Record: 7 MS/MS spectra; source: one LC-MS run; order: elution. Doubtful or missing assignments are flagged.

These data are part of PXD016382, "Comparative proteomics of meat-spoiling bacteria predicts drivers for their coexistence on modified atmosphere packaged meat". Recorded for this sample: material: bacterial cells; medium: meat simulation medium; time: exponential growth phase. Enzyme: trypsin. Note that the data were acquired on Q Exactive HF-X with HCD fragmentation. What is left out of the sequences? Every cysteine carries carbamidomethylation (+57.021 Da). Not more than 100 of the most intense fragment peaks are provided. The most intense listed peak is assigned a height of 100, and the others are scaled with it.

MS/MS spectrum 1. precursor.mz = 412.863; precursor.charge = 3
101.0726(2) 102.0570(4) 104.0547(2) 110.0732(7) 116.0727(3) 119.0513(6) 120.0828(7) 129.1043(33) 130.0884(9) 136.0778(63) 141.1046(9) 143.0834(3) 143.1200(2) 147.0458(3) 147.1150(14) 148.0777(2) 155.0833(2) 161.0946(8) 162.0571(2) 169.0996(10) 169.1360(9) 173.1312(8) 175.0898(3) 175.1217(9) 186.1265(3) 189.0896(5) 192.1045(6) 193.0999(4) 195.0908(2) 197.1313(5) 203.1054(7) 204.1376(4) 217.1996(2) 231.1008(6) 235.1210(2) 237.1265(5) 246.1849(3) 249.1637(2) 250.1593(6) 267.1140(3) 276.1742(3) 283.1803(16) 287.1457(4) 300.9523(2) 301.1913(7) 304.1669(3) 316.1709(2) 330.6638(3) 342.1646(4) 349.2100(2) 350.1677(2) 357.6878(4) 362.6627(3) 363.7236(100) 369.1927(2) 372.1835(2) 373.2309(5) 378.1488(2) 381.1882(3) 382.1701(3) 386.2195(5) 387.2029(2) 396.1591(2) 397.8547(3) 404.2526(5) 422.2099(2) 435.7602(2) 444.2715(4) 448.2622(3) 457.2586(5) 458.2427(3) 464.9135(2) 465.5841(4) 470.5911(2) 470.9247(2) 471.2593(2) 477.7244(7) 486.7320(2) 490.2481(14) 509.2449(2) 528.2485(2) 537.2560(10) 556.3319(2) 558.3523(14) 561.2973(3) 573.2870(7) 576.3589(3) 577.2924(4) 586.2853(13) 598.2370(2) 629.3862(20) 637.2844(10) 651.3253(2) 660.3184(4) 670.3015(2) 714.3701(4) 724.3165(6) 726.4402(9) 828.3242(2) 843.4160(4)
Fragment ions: y1 +K (147.1150) | y2 +V (246.1849) | y3 +W(+15.99) (448.2622) | y5 +HE (714.3701) | y5++ (357.6878) | y6 +E (843.4160) | y6++ (422.2099) | y7++ +E (486.7320) | y8++ +T (537.2560) | y1-H2O (129.1043) | y1-NH3 (130.0884) | y7-H2O++ (477.7244) | y8-H2O++ (528.2485) | a2 (237.1265) | int. EEH-H2O (378.1488) | int. EEH (396.1591) | int. EHEW(+15.99) (598.2370) | immonium E (102.0570) | immonium H (110.0732) | immonium Y (136.0778)
Putative peptide: YTEEHEW(+15.99)VK - likely, 75%; or other - unlikely, 25%

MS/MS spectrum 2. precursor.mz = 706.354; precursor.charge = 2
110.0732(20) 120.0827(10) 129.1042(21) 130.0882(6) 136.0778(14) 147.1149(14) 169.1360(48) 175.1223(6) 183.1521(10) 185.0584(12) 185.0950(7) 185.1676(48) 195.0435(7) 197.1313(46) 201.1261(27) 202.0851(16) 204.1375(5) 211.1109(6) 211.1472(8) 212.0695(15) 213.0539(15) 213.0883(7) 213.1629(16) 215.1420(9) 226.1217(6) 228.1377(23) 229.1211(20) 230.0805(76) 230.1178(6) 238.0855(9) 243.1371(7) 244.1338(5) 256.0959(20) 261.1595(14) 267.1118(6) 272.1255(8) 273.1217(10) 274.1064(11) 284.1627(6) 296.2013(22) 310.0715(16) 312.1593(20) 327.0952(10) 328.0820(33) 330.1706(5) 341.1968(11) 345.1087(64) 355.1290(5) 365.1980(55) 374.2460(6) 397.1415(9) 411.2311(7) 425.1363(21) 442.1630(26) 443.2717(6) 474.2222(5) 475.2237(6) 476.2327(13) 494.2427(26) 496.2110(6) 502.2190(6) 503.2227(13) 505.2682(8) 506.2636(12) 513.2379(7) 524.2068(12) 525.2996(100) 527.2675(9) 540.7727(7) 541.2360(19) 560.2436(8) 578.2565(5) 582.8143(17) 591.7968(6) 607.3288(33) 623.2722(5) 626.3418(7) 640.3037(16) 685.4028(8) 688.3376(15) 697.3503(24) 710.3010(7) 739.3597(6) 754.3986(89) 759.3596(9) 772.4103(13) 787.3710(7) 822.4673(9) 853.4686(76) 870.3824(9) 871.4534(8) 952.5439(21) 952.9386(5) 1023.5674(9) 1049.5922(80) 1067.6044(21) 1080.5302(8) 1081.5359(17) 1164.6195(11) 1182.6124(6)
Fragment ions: y1 +K (147.1149) | y6 (772.4103) | y9 +PVV (1067.6044) | b2 +DN (230.0805) | b3 +D (345.1087) | b4 +P (442.1630) | b5 +V (541.2360) | b6 +V (640.3037) | b7 +V (739.3597) | y1-H2O (129.1042) | y1-NH3 (130.0882) | y6-H2O (754.3986) | y7-H2O (853.4686) | y8-H2O (952.5439) | y9-H2O (1049.5922) | y9-H2O++ (525.2996) | y10-H2O (1164.6195) | y10-H2O++ (582.8143) | b2-H2O (212.0695) | b2-NH3 (213.0539) | b3-H2O (327.0952) | b3-NH3 (328.0820) | b4-NH3 (425.1363) | b5-NH3 (524.2068) | b6-NH3 (623.2722) | a2 (202.0851) | a5 (513.2379) | p-H2O++ (697.3503) | int. PV-CO (169.1360) | int. DP-CO (185.0950) | int. VL-CO (185.1676) | int. PV (197.1313) | int. DP (213.0883) | int. VL (213.1629) | int. LE-CO (215.1420) | int. LE (243.1371) | int. EH (267.1118) | int. PVV (296.2013) | int. DPV (312.1593) | int. DPVV (411.2311) | immonium H (110.0732)
Putative peptide: DNDPVVVLEHM(+15.99)K - likely, 70%; or other - unlikely, 30%

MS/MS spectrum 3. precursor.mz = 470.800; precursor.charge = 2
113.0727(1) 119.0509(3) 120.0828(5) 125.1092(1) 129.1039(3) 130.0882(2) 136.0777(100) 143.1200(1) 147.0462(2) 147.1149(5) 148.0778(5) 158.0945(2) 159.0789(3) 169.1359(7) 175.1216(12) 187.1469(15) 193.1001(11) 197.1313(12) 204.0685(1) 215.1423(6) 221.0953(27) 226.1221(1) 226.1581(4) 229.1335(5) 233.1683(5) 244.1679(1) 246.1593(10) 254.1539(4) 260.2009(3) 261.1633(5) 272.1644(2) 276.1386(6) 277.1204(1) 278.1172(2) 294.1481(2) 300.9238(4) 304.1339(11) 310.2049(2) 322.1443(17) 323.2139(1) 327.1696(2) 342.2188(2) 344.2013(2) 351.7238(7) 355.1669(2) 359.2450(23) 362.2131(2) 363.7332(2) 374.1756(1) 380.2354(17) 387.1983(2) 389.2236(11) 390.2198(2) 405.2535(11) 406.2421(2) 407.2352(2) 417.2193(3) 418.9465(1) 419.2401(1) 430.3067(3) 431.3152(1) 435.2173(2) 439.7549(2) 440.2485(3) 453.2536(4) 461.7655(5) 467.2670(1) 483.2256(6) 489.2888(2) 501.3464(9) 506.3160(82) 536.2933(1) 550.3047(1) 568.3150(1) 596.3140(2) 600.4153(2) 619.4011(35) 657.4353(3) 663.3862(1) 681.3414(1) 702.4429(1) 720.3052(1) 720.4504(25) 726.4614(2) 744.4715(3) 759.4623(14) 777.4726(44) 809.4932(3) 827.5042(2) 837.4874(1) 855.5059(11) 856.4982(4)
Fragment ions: y1 +K (147.1149) | y2 +L (260.2009) | y4 +GL (430.3067) | y5 +A (501.3464) | y6 +V (600.4153) | y7 +G (657.4353) | y8 +S(-18.01) (726.4614) | y8++ (363.7332) | y9 +T (827.5042) | b2 +LT (215.1423) | b5 +S(-18.01)GV (440.2485) | b7 +AG (568.3150) | y1-H2O (129.1039) | y1-NH3 (130.0882) | y9-H2O (809.4932) | y9-H2O++ (405.2535) | b2-H2O (197.1313) | b7-H2O (550.3047) | b8-H2O (663.3862) | a2 (187.1469)
Putative peptide: LTS(-18.01)GVAGLLK - unlikely, 25%; or LT(-18.01)SGVAGLLK - unlikely, 10%; or other - likely, 65%

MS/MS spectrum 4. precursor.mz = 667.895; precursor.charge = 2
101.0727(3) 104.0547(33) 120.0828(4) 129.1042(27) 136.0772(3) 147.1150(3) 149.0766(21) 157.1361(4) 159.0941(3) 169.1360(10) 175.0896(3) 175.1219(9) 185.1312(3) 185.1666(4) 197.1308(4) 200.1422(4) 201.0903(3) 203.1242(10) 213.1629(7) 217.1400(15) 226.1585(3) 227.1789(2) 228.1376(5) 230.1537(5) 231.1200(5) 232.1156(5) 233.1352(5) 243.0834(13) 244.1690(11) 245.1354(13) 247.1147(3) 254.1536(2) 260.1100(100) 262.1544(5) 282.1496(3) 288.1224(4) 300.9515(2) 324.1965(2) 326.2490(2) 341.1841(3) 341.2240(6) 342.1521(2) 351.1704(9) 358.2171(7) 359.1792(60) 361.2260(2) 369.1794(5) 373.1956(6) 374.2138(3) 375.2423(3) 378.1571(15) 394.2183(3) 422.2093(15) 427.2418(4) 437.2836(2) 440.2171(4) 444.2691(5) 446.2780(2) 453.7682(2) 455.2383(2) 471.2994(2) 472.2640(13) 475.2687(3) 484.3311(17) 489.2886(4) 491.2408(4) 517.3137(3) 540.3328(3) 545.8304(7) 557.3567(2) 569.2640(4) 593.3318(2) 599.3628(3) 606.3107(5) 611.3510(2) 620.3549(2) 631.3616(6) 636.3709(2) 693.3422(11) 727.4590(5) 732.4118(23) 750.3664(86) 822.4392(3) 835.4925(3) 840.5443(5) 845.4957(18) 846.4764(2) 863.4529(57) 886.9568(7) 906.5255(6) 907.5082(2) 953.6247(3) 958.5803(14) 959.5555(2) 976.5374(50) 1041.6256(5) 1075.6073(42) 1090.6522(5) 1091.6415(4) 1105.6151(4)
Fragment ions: y1 +K (147.1150) | y2 +P (244.1690) | y4 +LN (471.2994) | y6++ +HI (361.2260) | y7 +N (835.4925) | y8 +A (906.5255) | y8++ (453.7682) | y10 +LA (1090.6522) | y10++ (545.8304) | y11++ +M (611.3510) | b2 +LM (245.1354) | b3 +L (358.2171) | b9++ (489.2886) | y1-H2O (129.1042) | y2-H2O (226.1585) | y3-NH3 (341.1841) | b8-H2O (846.4764) | b9-H2O (959.5555) | a2 (217.1400) | immonium M (104.0547)
Putative peptide: LMLAANHILNPK - probable, 90%

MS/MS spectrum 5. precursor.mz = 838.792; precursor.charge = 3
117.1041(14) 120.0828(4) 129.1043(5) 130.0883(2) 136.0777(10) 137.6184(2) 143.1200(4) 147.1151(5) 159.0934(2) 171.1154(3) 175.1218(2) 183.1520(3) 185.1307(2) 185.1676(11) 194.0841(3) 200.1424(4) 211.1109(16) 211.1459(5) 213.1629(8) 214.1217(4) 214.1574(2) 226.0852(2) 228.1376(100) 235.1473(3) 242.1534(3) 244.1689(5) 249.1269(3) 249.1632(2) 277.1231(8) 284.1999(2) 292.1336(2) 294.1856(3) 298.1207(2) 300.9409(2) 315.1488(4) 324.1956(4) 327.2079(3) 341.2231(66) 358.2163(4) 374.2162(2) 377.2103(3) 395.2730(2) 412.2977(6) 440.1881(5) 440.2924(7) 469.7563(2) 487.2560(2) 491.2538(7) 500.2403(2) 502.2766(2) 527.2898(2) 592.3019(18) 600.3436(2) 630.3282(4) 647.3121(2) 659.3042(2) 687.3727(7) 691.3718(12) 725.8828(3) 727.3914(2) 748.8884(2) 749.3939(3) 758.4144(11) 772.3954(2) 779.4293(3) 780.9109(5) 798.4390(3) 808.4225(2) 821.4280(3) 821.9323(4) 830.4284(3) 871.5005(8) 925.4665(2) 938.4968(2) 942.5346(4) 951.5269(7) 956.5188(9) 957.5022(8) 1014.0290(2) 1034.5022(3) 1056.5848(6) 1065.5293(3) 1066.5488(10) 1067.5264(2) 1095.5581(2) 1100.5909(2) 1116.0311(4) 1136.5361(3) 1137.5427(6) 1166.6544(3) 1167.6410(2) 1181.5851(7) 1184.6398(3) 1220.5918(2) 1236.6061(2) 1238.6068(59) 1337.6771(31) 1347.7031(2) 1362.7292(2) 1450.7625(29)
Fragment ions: y1 +K (147.1151) | y2 +P (244.1689) | y3 +N (358.2163) | y4 +E (487.2560) | y5 +L (600.3436) | y6 +S (687.3727) | y7 +A (758.4144) | y8 +I (871.5005) | y9 +A (942.5346) | y10 +N (1056.5848) | y11 +Q (1184.6398) | y12 +Y (1347.7031) | y14++ +PL (779.4293) | b2 +IA (185.1307) | b8 (798.4390) | b10 +SA (956.5188) | b11++ +P (527.2898) | b12 +L (1166.6544) | b16++ (821.9323) | b19++ +IAS (957.5022) | y1-H2O (129.1043) | y1-NH3 (130.0883) | b10-H2O (938.4968) | b10-H2O++ (469.7563) | immonium Y (136.0777)
Putative peptide: IAIKDDAASAPLYQNAIASLENPK with an M+1 precursor - confident, 99%

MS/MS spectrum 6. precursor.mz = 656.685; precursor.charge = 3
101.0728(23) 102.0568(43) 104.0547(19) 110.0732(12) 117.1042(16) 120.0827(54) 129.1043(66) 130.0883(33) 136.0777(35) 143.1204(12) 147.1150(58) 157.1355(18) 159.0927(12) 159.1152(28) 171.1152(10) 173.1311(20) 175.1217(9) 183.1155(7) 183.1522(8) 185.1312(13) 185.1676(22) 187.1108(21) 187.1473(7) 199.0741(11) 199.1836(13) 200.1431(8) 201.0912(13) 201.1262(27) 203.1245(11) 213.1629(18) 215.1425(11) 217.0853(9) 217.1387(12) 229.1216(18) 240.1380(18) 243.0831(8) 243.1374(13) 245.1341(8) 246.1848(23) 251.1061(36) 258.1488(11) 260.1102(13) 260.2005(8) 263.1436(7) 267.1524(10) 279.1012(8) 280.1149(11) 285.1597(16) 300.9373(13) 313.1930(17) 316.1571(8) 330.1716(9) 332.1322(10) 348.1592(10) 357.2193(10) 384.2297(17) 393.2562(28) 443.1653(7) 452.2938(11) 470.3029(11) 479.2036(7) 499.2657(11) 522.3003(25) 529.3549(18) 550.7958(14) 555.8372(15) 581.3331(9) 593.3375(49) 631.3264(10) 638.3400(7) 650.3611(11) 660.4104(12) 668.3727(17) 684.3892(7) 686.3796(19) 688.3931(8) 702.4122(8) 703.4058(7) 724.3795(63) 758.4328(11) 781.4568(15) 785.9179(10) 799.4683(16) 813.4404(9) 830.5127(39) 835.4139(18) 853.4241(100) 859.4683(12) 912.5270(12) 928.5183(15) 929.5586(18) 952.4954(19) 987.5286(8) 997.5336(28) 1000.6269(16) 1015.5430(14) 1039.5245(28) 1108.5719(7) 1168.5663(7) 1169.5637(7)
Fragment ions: y1 +K (147.1150) | y2 +V (246.1848) | y3 +F (393.2562) | y4 +E (522.3003) | y5 +A (593.3375) | y6 +M (724.3795) | y7 +E (853.4241) | y8 +V (952.4954) | y9 +S (1039.5245) | y10 +E (1168.5663) | b2 +EK (258.1488) | b3 +V (357.2193) | b4 +I (470.3029) | b6 +ES (686.3796) | b7 +L (799.4683) | b8 +E (928.5183) | b9 +S (1015.5430) | y1-H2O (129.1043) | y1-NH3 (130.0883) | y7-H2O (835.4139) | b2-H2O (240.1380) | b4-H2O (452.2938) | b5-H2O (581.3331) | b6-H2O (668.3727) | b7-H2O (781.4568) | b9-H2O (997.5336) | b9-H2O++ (499.2657) | a1 (102.0568) | int. SV-CO (159.1152) | int. SL-CO (173.1311) | int. SL-H2O (183.1155) | int. VI-CO (185.1676) | int. SV (187.1108) | int. ES-H2O (199.0741) | int. AE (201.0912) | int. SL (201.1262) | int. VI (213.1629) | int. IE-CO (215.1425) | int. ES (217.0853) | int. VE (229.1216) | int. IE (243.1374) | int. ESV (316.1571) | int. IES (330.1716) | int. EMA (332.1322) | int. AEF (348.1592) | int. MAEF (479.2036) | immonium M (104.0547) | immonium F (120.0827) | y10 isotope (1169.5637)
Putative peptide: EKVIESLESVEMAEFVK with an M+1 precursor - confident, 99%

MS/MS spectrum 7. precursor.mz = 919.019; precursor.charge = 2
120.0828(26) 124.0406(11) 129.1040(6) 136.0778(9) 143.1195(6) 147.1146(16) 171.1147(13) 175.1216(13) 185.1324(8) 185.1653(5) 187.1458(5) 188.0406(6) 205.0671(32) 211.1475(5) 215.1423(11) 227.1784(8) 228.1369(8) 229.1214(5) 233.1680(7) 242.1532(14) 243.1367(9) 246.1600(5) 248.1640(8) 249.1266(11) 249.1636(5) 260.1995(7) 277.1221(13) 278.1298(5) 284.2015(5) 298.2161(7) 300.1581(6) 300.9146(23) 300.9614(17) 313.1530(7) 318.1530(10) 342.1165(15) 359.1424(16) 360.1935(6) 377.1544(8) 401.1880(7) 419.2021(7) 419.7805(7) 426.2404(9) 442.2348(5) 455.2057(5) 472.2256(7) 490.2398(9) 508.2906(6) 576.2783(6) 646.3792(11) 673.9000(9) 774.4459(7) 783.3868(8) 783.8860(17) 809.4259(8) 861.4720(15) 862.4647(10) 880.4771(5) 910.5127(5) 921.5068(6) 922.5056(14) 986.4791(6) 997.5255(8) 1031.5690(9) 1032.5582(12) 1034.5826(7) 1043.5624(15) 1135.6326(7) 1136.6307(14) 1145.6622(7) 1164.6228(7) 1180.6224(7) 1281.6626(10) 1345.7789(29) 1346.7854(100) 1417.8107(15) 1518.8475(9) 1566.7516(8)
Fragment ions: y1 +R (175.1216) | y4 +SFV (508.2906) | y7 +LNW (921.5068) | y8 +I (1034.5826) | y9 +T (1135.6326) | y11 +PI (1345.7789) | b2 +GM(+15.99) (205.0671) | b3 +L (318.1530) | b4 +T (419.2021) | b5 +A (490.2398) | b4-H2O (401.1880) | b5-CH4SO (426.2404) | b5-H2O (472.2256) | immonium F (120.0828) | y7 isotope (922.5056) | y9 isotope (1136.6307) | y11 isotope (1346.7854)
Putative peptide: GM(+15.99)LTAPITILNWSFVR with an M+2 precursor - likely, 80%; or GM(+15.99)LTAPITILN(+0.98)WSFVR with an M+1 precursor - unlikely, 15%